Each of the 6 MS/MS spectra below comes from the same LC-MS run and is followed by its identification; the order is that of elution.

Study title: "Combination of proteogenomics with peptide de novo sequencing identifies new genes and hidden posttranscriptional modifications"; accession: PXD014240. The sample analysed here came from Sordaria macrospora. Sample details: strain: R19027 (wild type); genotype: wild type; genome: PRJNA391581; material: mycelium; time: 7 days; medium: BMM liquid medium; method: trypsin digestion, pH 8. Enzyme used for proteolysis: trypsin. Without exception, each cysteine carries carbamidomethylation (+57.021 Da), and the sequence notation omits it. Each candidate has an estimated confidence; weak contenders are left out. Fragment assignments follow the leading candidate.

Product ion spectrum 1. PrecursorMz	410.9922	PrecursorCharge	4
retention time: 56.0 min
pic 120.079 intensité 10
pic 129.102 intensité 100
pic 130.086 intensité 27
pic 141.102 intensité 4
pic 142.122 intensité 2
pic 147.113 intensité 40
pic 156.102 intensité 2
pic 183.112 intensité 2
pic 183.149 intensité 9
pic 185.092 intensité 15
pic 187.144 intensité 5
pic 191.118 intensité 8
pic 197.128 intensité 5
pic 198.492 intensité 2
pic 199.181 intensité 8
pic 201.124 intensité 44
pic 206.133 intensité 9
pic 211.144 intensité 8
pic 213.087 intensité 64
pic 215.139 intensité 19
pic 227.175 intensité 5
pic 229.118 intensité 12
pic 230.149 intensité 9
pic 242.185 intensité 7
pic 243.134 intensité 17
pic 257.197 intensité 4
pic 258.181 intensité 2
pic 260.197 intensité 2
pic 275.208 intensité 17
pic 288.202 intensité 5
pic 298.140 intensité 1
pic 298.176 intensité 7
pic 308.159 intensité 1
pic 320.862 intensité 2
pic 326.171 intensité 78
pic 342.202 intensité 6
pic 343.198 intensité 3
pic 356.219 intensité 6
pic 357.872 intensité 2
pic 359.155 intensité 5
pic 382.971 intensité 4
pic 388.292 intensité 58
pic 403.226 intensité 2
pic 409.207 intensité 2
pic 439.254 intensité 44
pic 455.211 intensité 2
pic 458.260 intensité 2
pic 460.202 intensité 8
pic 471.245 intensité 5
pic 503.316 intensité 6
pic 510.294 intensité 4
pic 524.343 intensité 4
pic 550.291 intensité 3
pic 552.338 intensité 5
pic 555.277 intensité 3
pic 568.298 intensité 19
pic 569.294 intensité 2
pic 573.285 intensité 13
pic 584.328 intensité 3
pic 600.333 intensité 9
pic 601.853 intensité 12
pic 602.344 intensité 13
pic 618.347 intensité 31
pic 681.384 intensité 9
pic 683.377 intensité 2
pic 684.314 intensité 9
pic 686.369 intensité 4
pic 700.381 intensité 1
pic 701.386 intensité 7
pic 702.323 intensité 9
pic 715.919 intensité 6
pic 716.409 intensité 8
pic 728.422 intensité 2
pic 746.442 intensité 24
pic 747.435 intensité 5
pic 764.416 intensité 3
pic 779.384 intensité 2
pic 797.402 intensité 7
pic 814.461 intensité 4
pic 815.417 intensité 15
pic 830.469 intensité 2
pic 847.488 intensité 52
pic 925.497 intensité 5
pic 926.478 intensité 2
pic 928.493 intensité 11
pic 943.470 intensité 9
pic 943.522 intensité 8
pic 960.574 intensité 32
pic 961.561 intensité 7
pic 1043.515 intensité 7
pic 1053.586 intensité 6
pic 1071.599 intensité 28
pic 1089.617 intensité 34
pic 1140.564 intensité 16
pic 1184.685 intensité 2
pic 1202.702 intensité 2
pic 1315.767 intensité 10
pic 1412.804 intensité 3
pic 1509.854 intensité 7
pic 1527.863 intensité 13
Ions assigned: 147.113 [y1]; 275.208 [y2]; 388.292 [y3]; 503.316 [y4]; 618.347 [y5]; 746.442 [y6]; 847.488 [y7]; 960.574 [y8]; 320.862 [y8^3]; 1089.617 [y9]; 1202.702 [y10]; 601.853 [y10^2]; 1527.863 [y13]; 211.144 [b2]; 326.171 [b3]; 439.254 [b4]; 552.338 [b5]; 681.384 [b6]; 129.102 [y1-H2O]; 130.086 [y1-NH3]; 257.197 [y2-H2O]; 258.181 [y2-NH3]; 600.333 [y5-H2O]; 728.422 [y6-H2O]; 830.469 [y7-NH3]; 1071.599 [y9-H2O]; 1184.685 [y10-H2O]; 1412.804 [y12-H2O]; 1509.854 [y13-H2O]; 308.159 [b3-H2O]; 183.149 [a2]; 298.176 [a3]; 524.343 [a5]; 185.092 [internal PD-CO]; 187.144 [internal LT-CO]; 197.128 [internal LT-H2O]; 199.181 [internal II-CO]; 201.124 [internal DI-CO]; 213.087 [internal PD]; 215.139 [internal LT]; 227.175 [internal II]; 229.118 [internal DI]; 230.149 [internal TK]; 242.185 [internal LK]; 243.134 [internal IE]; 342.202 [internal DII]; 356.219 [internal IIE]; 359.155 [internal KDD]; 458.260 [internal LTKD]; 460.202 [internal TKDD]; 471.245 [internal DIIE]; 568.298 [internal PDIIE]
Putative IDs:
#1 LPDIIELTKDDLKK (0.99)
Formula: C74H129N17O24; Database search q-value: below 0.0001; Order not shown by the fragments: none

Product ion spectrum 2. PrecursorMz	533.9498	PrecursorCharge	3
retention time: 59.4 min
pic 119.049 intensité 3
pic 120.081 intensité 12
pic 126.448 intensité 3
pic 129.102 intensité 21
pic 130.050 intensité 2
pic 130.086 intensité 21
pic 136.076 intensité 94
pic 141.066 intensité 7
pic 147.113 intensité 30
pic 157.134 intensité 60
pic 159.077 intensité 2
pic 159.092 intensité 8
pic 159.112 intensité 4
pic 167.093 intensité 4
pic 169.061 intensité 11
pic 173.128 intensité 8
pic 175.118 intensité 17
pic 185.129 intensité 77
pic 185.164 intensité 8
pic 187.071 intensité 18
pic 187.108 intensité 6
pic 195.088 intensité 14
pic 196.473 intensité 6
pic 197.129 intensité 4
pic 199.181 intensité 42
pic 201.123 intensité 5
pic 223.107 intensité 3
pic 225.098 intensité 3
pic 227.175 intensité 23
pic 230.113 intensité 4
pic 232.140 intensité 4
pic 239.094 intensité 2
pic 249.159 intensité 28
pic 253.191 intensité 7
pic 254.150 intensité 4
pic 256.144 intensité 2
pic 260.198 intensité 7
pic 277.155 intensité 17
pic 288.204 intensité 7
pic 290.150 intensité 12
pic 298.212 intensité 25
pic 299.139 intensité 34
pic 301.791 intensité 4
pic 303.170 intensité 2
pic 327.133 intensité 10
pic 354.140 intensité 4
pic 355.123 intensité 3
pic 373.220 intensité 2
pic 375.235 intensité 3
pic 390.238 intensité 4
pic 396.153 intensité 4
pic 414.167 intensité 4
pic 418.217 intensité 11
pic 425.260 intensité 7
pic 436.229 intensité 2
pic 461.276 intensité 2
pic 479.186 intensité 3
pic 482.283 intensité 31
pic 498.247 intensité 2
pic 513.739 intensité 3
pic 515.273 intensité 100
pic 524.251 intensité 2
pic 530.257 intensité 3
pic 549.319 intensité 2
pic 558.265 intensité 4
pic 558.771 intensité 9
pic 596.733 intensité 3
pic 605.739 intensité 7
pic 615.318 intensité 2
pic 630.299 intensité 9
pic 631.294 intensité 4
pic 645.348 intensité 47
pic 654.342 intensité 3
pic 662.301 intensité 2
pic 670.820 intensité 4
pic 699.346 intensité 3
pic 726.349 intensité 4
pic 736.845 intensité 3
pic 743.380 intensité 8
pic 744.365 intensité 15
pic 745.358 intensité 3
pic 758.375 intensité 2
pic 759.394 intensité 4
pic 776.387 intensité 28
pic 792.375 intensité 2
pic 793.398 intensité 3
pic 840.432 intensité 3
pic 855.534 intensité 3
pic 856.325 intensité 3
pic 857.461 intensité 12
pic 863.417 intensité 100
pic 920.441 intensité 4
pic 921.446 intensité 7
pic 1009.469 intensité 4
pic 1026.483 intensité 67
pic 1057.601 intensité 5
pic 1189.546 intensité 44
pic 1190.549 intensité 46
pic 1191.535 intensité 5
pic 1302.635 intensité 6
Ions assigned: 175.118 [y1]; 288.204 [y2]; 425.260 [y3]; 482.283 [y4]; 645.348 [y5]; 776.387 [y6]; 863.417 [y7]; 1026.483 [y8]; 1189.546 [y9]; 1302.635 [y10]; 185.129 [b2]; 298.212 [b3]; 157.134 [a2]; 167.093 [internal GH-CO]; 195.088 [internal GH]; 199.181 [internal II-CO]; 227.175 [internal II]; 249.159 [internal IY-CO]; 277.155 [internal IY]; 299.139 [internal YY-CO]; 327.133 [internal YY]; 390.238 [internal IIY]; 396.153 [internal YYS-H2O]; 414.167 [internal YYS]; 461.276 [internal AIIY]; 136.076 [immonium Y]; 1190.549 [y9 13C]
Putative IDs:
#1 IAIIYYSMYGHIR (0.99)
Formula: C76H114N18O18S; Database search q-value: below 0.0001; Order not shown by the fragments: I1-A2
Probably mixed in: VSYGHSLIIDPWGR [z=3] - 187.108 [b2]; 232.140 [y2]; 418.217 [y3]; 515.273 [y4]; 630.299 [y5]; 743.380 [y6]; 744.365 [b7]

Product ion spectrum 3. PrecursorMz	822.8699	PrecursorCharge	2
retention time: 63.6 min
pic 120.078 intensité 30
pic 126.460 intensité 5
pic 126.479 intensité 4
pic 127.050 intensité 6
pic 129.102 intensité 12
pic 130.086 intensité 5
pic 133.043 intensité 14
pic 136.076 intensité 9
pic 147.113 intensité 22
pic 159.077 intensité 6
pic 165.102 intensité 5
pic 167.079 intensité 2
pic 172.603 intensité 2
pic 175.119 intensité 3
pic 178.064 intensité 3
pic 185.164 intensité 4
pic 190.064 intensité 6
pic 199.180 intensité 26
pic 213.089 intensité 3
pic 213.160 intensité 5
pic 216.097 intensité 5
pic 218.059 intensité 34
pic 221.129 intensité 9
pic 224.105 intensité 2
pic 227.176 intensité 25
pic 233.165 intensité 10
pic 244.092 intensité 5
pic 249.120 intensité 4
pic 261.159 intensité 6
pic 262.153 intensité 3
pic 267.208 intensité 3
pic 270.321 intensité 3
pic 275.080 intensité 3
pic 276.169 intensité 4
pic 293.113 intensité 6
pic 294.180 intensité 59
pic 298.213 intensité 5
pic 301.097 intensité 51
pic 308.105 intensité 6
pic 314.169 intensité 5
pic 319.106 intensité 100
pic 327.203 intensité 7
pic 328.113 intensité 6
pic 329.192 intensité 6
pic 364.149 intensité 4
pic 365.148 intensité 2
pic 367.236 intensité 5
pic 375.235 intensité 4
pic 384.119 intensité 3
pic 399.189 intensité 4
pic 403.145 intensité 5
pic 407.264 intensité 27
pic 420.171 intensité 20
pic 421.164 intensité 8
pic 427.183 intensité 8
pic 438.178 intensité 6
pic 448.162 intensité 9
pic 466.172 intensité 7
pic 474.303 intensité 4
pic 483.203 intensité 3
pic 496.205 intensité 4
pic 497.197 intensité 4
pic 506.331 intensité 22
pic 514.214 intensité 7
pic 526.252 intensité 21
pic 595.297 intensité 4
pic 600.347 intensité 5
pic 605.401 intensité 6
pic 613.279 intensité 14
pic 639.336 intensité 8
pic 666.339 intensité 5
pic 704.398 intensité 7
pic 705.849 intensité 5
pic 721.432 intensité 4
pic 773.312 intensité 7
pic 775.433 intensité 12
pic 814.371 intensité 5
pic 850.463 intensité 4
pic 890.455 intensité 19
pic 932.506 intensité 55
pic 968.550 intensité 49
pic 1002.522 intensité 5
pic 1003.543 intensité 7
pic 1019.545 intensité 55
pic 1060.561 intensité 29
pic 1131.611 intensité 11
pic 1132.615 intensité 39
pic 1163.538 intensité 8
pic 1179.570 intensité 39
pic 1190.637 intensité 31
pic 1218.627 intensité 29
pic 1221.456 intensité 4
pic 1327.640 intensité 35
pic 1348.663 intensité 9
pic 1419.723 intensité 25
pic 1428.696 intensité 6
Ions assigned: 147.113 [y1]; 294.180 [y2]; 407.264 [y3]; 506.331 [y4]; 605.401 [y5]; 932.506 [y8]; 1019.545 [y9]; 1179.570 [y10]; 218.059 [b2]; 319.106 [b3]; 466.172 [b4]; 129.102 [y1-H2O]; 130.086 [y1-NH3]; 276.169 [y2-H2O]; 301.097 [b3-H2O]; 448.162 [b4-H2O]; 133.043 [a1]; 190.064 [a2]; 438.178 [a4]; 159.077 [internal GT]; 185.164 [internal VI-CO]; 213.089 [internal PD]; 213.160 [internal VI]; 233.165 [internal IF-CO]; 261.159 [internal IF]; 308.105 [internal FC]; 314.169 [internal DVV]; 328.113 [internal PDD]; 427.183 [internal PDDV]; 526.252 [internal PDDVV]; 639.336 [internal PDDVVI]
Putative IDs:
#1 CGTFCSPDDVVIFK (0.99)
Formula: C72H109N17O23S2; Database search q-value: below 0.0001; Order not shown by the fragments: C1-G2, P7-D9
Probably mixed in: ILAESAGLDATEVLSR [z=2] - 175.119 [y1]; 227.176 [b2]; 262.153 [y2]; 298.213 [b3]; 375.235 [y3]; 474.303 [y4]; 775.433 [y7]; 890.455 [y8]; 1003.543 [y9]; 1060.561 [y10]; 1218.627 [y12]

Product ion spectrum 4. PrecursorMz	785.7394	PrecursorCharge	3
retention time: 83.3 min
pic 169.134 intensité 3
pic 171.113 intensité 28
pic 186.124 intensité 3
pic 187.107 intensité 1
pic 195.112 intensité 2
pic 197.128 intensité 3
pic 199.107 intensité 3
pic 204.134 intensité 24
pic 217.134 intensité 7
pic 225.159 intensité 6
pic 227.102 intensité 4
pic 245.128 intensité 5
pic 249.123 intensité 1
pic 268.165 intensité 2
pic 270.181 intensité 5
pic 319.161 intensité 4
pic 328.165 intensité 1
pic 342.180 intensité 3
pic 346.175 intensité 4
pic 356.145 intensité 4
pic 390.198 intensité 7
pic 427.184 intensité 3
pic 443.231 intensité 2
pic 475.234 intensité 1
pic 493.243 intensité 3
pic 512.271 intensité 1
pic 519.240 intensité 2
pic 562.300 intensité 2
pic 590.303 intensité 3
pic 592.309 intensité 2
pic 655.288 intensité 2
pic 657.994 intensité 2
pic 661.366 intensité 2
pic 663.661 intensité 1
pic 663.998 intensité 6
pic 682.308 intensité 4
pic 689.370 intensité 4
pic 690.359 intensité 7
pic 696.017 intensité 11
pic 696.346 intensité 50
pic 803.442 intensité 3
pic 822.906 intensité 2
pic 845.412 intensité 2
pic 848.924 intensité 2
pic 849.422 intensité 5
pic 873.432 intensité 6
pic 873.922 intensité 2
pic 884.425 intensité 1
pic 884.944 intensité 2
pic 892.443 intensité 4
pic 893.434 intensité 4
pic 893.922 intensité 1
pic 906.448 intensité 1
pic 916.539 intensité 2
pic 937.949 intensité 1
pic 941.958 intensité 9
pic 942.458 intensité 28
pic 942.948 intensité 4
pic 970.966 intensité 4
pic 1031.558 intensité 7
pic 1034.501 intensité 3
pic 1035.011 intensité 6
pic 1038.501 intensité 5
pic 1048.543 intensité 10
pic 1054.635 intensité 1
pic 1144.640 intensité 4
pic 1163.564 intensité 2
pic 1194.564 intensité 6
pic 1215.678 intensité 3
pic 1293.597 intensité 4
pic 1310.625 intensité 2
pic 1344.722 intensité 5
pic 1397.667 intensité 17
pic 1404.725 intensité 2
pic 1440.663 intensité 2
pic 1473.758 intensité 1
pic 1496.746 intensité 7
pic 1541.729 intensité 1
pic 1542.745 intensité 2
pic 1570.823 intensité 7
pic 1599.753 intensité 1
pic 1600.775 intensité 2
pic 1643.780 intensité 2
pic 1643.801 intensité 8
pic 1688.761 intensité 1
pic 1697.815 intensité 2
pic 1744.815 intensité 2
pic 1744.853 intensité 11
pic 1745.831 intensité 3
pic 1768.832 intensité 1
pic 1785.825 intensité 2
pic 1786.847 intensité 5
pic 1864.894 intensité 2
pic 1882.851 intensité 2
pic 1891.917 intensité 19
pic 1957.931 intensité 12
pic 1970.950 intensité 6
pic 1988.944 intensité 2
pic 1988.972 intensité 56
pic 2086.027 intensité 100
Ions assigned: 204.134 [y2]; 319.161 [y3]; 390.198 [y4]; 519.240 [y5]; 682.308 [y6]; 892.443 [y8]; 1048.543 [y9]; 1163.564 [y10]; 1310.625 [y11]; 1397.667 [y12]; 1496.746 [y13]; 1643.801 [y14]; 1744.853 [y15]; 1891.917 [y16]; 1988.972 [y17]; 2086.027 [y18]; 696.017 [y18^3]; 171.113 [b2]; 270.181 [b3]; 186.124 [y2-H2O]; 187.107 [y2-NH3]; 937.949 [y16-NH3^2]; 1970.950 [y17-H2O]; 1035.011 [y18-NH3^2]; 169.134 [internal VP-CO]; 195.112 [internal PP]; 197.128 [internal VP]; 217.134 [internal PF-CO]; 245.128 [internal PF]; 249.123 [internal FT]; 268.165 [internal AVP]; 328.165 [internal PFT-H2O]; 342.180 [internal PPF]; 346.175 [internal PFT]; 443.231 [internal PPFT]; 493.243 [internal PFTF]; 592.309 [internal PFTFV]; 689.370 [internal PPFTFV]
Putative IDs:
#1 VAVPPFTFVSFDRPIYEADGK (0.99)
Formula: C112H163N25O31; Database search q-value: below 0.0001; Order not shown by the fragments: V1-A2, P14-I15, G20-K21

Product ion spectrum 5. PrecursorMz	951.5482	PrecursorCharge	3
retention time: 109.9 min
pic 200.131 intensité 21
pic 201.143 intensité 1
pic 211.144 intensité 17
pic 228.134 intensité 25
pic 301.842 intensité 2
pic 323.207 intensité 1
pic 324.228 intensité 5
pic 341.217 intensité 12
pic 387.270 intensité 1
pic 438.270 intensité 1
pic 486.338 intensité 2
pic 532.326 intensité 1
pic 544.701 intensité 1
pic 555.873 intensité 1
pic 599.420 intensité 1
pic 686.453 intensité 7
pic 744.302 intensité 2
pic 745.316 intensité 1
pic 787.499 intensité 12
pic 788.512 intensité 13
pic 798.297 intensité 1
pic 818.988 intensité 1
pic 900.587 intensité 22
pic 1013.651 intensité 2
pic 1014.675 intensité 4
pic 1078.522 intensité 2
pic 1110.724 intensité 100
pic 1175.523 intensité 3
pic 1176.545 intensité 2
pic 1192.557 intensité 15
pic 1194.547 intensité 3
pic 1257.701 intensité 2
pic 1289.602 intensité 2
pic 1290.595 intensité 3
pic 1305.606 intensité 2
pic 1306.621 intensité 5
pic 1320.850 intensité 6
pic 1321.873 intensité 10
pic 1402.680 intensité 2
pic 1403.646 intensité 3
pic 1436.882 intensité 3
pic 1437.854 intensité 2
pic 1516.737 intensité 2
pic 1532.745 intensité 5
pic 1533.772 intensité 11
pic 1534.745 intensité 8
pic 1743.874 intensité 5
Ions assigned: 387.270 [y3]; 486.338 [y4]; 599.420 [y5]; 686.453 [y6]; 787.499 [y7]; 900.587 [y8]; 1013.651 [y9]; 1110.724 [y10]; 555.873 [y10^2]; 1320.850 [y12]; 228.134 [b2]; 341.217 [b3]; 438.270 [b4]; 1532.745 [b14]; 323.207 [b3-H2O]; 211.144 [internal LP]; 324.228 [internal ILP]; 532.326 [internal PLLAH]
Putative IDs:
#1 NILPLLAHSNNTEDPIPLLTSIVLVR (0.90)
Formula: C129H218N34O38; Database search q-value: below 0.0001; Order not shown by the fragments: N1-I2, L5-D14, P15-I16, L24-R26

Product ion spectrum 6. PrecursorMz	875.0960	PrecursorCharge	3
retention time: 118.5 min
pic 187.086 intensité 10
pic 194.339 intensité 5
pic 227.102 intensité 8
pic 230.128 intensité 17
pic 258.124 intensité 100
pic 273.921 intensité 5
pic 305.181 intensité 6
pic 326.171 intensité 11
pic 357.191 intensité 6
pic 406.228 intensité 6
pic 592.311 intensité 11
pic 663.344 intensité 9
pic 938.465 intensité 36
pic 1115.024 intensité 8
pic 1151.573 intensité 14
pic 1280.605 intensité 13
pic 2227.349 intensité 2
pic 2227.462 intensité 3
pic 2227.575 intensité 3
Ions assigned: 305.181 [y3]; 406.228 [y4]; 592.311 [y5]; 663.344 [y6]; 938.465 [y8]; 1151.573 [y10]; 1280.605 [y11]; 258.124 [b2]; 357.191 [b3]; 230.128 [a2]; 227.102 [internal PE]; 326.171 [internal VPE]
Putative IDs:
#1 AWVPEVASFENLENVFQAWTASK (0.90)
Formula: C122H175N29O36; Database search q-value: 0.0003; Order not shown by the fragments: A1-W2, P4-L12, N14-V15, F16-Q17, A21-K23